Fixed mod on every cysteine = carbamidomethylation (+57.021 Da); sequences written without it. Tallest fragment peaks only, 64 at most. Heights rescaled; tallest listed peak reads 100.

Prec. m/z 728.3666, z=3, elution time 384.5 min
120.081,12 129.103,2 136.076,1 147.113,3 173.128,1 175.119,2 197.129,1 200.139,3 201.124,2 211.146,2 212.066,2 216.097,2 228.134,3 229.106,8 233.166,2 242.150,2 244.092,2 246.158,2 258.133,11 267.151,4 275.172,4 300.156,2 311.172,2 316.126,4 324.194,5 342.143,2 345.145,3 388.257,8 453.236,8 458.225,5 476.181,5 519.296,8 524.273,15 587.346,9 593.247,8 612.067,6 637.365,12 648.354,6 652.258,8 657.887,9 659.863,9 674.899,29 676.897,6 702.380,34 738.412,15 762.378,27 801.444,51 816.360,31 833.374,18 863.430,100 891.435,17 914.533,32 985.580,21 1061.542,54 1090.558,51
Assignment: NNSLEQFFINITNEMLQK (confidence 99%)
PTMs: none
Matched intensity: 40%
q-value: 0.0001
Source protein: Myosin-A (O00934)
Protein positions: 480-497
Peak labels: 863.430 y7, 1090.558 y9, 816.360 b7-NH3, 762.378 y6, 833.374 b7, 120.081 immonium F, 519.296 y4, 388.257 y3, 458.225 int SLEQ, 476.181 int TNEM, 316.126 b3, 275.172 y2, 147.113 y1, 129.103 y1-H2O, 212.066 b2-NH3

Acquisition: The study's record names Homo sapiens and Toxoplasma gondii RH. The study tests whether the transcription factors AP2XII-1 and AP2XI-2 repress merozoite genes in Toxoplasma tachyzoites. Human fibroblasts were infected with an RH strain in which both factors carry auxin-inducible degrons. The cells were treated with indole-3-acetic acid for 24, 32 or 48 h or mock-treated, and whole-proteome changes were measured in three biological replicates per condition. Sample details: strain: RH AP2XII-1 mAID / AP2XI-2 mAID; material: infected human foreskin fibroblast cells; genotype: AP2XII-1 and AP2XI-2 conditional double knockdown (auxin-inducible degron); treatment: indole-3-acetic acid (AP2 depletion); time: 48 h; medium: DMEM with 10% fetal bovine serum. The proteins underwent trypsin digestion. The instrument was Q Exactive HF.